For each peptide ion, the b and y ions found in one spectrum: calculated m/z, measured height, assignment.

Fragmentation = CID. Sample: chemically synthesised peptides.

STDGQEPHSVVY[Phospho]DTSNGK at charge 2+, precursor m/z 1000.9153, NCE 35
318.177 2 y3
405.209 6 y4
470.194 3 b9++
489.194 8 b5
506.257 23 y5
531.729 2 y9++
569.262 1 b11++
618.237 8 b6
621.284 5 y6
643.774 5 y11++
690.777 3 b12++
692.301 17 y12++
748.290 2 b13++
756.822 2 y13++
798.814 3 b14++
842.330 2 b15++
849.362 90 y15++
852.348 18 b8
864.313 22 y7
899.352 4 b16++
906.875 28 y16++
927.863 19 b17++
939.380 13 b9
957.399 9 y17++
963.382 42 y8
1038.449 25 b10
1062.450 15 y9
1137.517 25 b11
1149.482 26 y10
1286.541 10 y11
1380.547 8 b12
1383.594 100 y12
1495.574 29 b13
1512.637 5 y13
1596.621 3 b14
1683.653 2 b15
1697.717 3 y15
1797.696 2 b16
1854.718 2 b17

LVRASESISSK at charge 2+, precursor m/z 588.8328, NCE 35
213.160 2 b2
234.145 31 y2
321.177 60 y3
369.261 15 b3
372.206 2 b7++
428.748 2 b8++
434.261 8 y4
440.298 3 b4
472.264 8 b9++
482.757 12 y9++
515.780 5 b10++
521.293 49 y5
527.330 8 b5
532.291 3 y10++
650.336 2 y6
656.373 59 b6
737.368 8 y7
743.405 41 b7
808.405 23 y8
856.489 100 b8
943.521 72 b9
964.506 5 y9
1030.553 55 b10

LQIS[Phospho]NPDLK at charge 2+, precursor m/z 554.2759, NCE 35
242.150 97 b2
260.197 45 y2
293.663 2 y5++
355.234 20 b3
375.224 4 y3
433.705 9 y7++
472.277 57 y4
497.734 27 y8++
522.232 16 b4
586.320 17 y5
636.275 18 b5
733.328 4 b6
753.318 52 y6
848.355 36 b7
866.402 100 y7
961.439 15 b8

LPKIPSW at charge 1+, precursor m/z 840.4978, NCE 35
292.129 2 y2
339.239 12 b3
389.182 18 y3
452.323 100 b4
502.266 8 y4
549.376 3 b5
630.361 22 y5
636.408 5 b6
727.414 5 y6

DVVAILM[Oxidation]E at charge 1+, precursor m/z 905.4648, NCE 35
295.096 6 y2
314.171 6 b3
385.208 19 b4
408.180 28 y3
498.292 48 b5
521.264 13 y4
592.301 31 y5
611.376 63 b6
691.370 22 y6
758.412 100 b7
790.438 2 y7

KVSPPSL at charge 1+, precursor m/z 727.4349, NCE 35
219.134 1 y2
315.203 1 b3
316.187 16 y3
412.255 3 b4
413.239 100 y4
500.271 38 y5
596.340 5 b6
599.340 4 y6

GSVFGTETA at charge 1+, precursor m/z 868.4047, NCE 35
421.193 2 y4
448.219 2 b5
478.214 13 y5
549.267 11 b6
625.283 100 y6
678.309 73 b7
724.351 16 y7
779.357 94 b8
811.383 6 y8

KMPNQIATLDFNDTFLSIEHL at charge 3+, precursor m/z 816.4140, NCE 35
260.143 2 b2
269.161 8 y2
356.205 2 y6++
357.195 1 b3
398.203 12 y3
429.740 2 y7++
442.737 4 b8++
471.238 5 b4
480.263 2 y8++
499.279 6 b9++
511.287 31 y4
556.792 13 b10++
594.798 3 y10++
598.320 100 y5
599.297 34 b5
630.326 19 b11++
668.333 12 y11++
687.348 18 b12++
711.404 63 y6
712.381 38 b6
725.846 10 y12++
744.861 21 b13++
782.388 10 y13++
783.418 19 b7
795.385 42 b14++
832.912 2 y14++
858.472 39 y7
868.430 23 y15++
884.466 16 b8
925.461 55 b16++
959.520 37 y8
968.977 36 b17++
989.002 1 y17++
997.550 15 b9
1025.519 16 b18++
1046.023 3 y18++
1074.547 25 y9
1090.041 20 b19++
1094.550 19 y19++
1112.577 19 b10
1160.070 18 y20++
1188.589 21 y10
1259.645 5 b11
1335.658 6 y11
1373.688 3 b12
1450.685 8 y12
1488.715 2 b13